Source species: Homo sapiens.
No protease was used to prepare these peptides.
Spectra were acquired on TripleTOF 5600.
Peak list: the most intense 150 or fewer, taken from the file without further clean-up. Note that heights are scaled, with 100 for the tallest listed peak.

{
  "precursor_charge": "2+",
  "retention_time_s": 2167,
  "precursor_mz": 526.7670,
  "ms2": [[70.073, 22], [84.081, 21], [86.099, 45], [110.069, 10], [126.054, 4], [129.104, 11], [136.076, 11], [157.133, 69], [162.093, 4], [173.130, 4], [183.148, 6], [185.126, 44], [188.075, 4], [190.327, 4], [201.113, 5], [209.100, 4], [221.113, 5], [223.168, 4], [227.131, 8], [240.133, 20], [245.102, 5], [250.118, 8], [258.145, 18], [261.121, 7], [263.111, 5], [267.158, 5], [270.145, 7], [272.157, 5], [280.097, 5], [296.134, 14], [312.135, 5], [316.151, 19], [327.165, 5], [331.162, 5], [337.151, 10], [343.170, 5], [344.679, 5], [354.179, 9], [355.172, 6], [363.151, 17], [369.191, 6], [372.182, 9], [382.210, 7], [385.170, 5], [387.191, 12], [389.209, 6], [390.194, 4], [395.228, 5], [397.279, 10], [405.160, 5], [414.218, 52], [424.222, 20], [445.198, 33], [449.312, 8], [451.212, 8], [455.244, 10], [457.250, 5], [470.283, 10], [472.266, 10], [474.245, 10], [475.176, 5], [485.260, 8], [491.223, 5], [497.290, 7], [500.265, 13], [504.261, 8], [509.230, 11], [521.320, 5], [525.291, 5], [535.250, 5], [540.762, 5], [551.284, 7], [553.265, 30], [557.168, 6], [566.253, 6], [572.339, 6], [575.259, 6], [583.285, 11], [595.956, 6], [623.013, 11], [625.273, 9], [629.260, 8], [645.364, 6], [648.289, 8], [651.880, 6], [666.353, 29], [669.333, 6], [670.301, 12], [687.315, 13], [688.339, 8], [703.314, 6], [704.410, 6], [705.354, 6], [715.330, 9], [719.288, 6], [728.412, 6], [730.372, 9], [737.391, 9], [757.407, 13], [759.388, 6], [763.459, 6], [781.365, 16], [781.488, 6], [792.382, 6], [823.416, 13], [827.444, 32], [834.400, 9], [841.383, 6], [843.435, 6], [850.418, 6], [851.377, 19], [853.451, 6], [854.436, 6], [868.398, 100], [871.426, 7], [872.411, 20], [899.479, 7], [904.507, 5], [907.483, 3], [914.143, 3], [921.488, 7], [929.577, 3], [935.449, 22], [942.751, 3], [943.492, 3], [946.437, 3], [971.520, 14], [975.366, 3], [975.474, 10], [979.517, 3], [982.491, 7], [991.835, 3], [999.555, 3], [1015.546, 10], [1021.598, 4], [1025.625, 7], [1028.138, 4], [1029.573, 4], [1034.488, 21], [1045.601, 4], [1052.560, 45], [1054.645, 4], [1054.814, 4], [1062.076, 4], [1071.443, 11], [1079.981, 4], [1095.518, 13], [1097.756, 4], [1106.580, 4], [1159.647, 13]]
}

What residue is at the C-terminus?
Tyrosine, symbol Y.

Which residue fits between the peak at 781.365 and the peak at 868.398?
The step is 87.033; serine (S) has residue mass 87.032 and matches it.

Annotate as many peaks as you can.
84.08 is Imm-K-NH3, 86.10 is Imm-L/I, 136.08 is Imm-Y, 157.13 is a2, 185.13 is b2, 272.16 is b3, 316.15 is internal-LSD, 387.19 is b4, 424.22 is y3, 500.27 is b5, 535.25 is y4-H2O, 553.27 is y4, 666.35 is y5, 757.41 is b7, 781.37 is y6, 851.38 is y7-NH3, 853.45 is b8-H2O, 854.44 is b8-NH3, 868.40 is y7

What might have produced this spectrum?
ALSDIEKNY
Estimated confidence: almost certain, 99%

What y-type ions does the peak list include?
y3, y4, y5, y6 and y7.

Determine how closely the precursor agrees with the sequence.
Compared with the calculated m/z (526.7666), the error amounts to +0.8 ppm.

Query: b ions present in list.
b2, b3, b4, b5 and b7.

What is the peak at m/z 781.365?
The ion observed at m/z 781.365 is y6. It represents the last 6 residues (DIEKNY), charge 1+.